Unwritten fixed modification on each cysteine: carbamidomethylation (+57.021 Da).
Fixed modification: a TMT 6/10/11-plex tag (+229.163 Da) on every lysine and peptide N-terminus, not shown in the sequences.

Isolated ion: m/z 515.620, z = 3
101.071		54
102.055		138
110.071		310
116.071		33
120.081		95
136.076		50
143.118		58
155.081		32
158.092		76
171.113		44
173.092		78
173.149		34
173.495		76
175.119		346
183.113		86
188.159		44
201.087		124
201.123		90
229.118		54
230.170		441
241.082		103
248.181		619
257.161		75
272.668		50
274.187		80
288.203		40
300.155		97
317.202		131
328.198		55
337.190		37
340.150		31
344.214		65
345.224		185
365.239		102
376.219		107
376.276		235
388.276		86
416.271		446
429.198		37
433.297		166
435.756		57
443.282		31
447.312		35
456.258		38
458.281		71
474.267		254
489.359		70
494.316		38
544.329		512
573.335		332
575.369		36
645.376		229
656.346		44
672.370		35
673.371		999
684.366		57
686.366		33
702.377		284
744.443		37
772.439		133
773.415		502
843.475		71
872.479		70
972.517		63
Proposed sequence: SVQEVAEVEAVR
How sure: 0.99
Modified residues: only the fixed ones
Molecular formula: C63[13C]4H114N17[15N]O23
Theoretical neutral mass: 1543.8409 Da
Share of listed intensity explained: 70%
Cleavages seen: 11 of 11
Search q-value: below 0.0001
Observed mass: 1543.838 Da
Order not fixed by the main ion series: none
Marked peaks: 673.37 -> b4, 544.33 -> b3, 773.42 -> y7, 416.27 -> b2, 230.17 -> cleaved tag, 175.12 -> y1, 573.34 -> y5, 702.38 -> y6, 474.27 -> y4, 645.38 -> a4, 345.22 -> y3, 102.06 -> immonium E, 772.44 -> b5, 317.20 -> b1, 201.09 -> int(AE), 300.16 -> int(EVA), 201.12 -> int(EV-CO), 388.28 -> a2, 274.19 -> y2, 173.09 -> int(AE-CO), 158.09 -> y1-NH3, 257.16 -> y2-NH3, 843.48 -> b6, 872.48 -> y8, 972.52 -> b7, 143.12 -> int(VA-CO), 684.37 -> y6-H2O, 328.20 -> y3-NH3, 101.07 -> immonium Q, 229.12 -> int(EV), 656.35 -> b4-NH3, 171.11 -> int(VA), 456.26 -> y4-H2O, 744.44 -> a5, 429.20 -> int(EVAE)

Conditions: Biological source: Sus scrofa domesticus. Experimental condition: strain: Large White; material: myocardial tissue. The proteins had been digested by trypsin. Note that the data were acquired on Orbitrap Fusion with HCD fragmentation.